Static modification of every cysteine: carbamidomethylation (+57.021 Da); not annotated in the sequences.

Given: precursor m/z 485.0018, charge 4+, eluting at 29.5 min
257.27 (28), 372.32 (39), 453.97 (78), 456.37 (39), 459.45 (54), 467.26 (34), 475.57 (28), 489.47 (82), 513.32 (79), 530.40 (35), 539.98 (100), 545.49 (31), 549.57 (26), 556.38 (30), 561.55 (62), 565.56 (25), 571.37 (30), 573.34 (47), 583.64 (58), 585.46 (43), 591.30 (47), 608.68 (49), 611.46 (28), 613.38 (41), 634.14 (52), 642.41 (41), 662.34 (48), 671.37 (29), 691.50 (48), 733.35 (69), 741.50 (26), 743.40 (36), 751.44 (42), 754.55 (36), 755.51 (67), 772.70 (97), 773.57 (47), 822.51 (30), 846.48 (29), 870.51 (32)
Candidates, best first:
- AIAHYDTSTAYVEALRR, almost certain, 99%
Chemical formula: C85H133N25O27 | Theoretical neutral mass: 1935.9803 Da | Cleavages seen: 7 of 16 | Measured neutral mass: 1935.978 Da | Order not fixed by the main ion series: A1-A3, H4-Y5, A10-Y11, V12-R17
Interpreted peaks:
257.27 28 unassigned
372.32 39 unassigned
453.97 78 unassigned
456.37 39 unassigned
459.45 54 unassigned
467.26 34 unassigned
475.57 28 unassigned
489.47 82 y8++
513.32 79 unassigned
530.40 35 unassigned
539.98 100 y9++
545.49 31 unassigned
549.57 26 unassigned
556.38 30 b5+
561.55 62 y14+++
565.56 25 unassigned
571.37 30 unassigned
573.34 47 unassigned
583.64 58 y10++
585.46 43 unassigned
591.30 47 unassigned
608.68 49 unassigned
611.46 28 unassigned
613.38 41 unassigned
634.14 52 y11++
642.41 41 unassigned
662.34 48 unassigned
671.37 29 b6+
691.50 48 y12++
733.35 69 unassigned
741.50 26 unassigned
743.40 36 y6+
751.44 42 unassigned
754.55 36 unassigned
755.51 67 unassigned
772.70 97 unassigned
773.57 47 unassigned
822.51 30 unassigned
846.48 29 unassigned
870.51 32 unassigned

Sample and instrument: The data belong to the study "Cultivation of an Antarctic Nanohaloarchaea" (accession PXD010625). Conditions of this sample: run type: fraction series; organism: Candidatus Nanohaloarchaeum antarcticus with Halorubrum lacusprofundi (enrichment co-culture); material: cells (whole cell protein extract); extract: SDS-PAGE gel slice, in-gel trypsin digest; fraction: gel slice 95-175 kDa. Protease used: trypsin. The mass spectrometer was Orbitrap Fusion Lumos. Fragments were measured at unit resolution, so match them within 0.5 m/z.